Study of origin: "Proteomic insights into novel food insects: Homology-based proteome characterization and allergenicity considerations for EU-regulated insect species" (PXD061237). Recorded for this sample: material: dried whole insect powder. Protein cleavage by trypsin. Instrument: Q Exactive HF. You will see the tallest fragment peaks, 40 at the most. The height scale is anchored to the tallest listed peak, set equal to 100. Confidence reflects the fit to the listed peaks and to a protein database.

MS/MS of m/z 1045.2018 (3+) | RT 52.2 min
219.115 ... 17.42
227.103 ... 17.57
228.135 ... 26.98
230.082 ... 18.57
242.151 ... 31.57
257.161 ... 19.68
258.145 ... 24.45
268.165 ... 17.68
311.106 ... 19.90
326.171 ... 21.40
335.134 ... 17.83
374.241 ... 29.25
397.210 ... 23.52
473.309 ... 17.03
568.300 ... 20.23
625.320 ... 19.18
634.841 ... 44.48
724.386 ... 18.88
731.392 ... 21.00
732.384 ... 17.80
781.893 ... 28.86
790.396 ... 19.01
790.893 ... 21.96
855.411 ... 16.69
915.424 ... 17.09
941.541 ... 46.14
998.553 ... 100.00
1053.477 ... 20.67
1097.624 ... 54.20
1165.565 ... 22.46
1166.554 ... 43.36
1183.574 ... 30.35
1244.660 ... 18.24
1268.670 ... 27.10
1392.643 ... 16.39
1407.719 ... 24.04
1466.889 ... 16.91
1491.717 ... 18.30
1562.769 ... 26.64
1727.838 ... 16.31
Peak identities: [(374.241, "y3"), (473.309, "y4"), (731.392, "y6"), (941.541, "y8"), (998.553, "y9"), (1097.624, "y10"), (1244.660, "y11"), (1407.719, "y12"), (242.151, "b2"), (1183.574, "b10"), (790.396, "b14 2+"), (257.161, "y2-H2O"), (258.145, "y2-NH3"), (915.424, "b8-H2O"), (1053.477, "b9-NH3"), (1165.565, "b10-H2O"), (1166.554, "b10-NH3"), (1392.643, "b12-NH3"), (1491.717, "b13-NH3"), (1562.769, "b14-NH3"), (855.411, "b15-NH3 2+"), (219.115, "internal-AF"), (227.103, "internal-PE"), (228.135, "internal-LN"), (268.165, "internal-GPI"), (311.106, "internal-YM[+15.9949]"), (326.171, "internal-PEV"), (397.210, "internal-PEVA"), (568.300, "internal-PIEEV"), (790.893, "b14 2+ iso1")]
Rank 1: QILNGEYDHLPEVAFYM[+15.9949]VGPIEEVVQK (prob. 0.90)
Calculated mass: 3132.5478 Da | Bonds covered: 11 of 26 | Measured neutral mass: 3132.584 Da | Residues whose order the peaks leave open: Q1-I2, L3-L10, P11-A14, P20-I21, V25-K27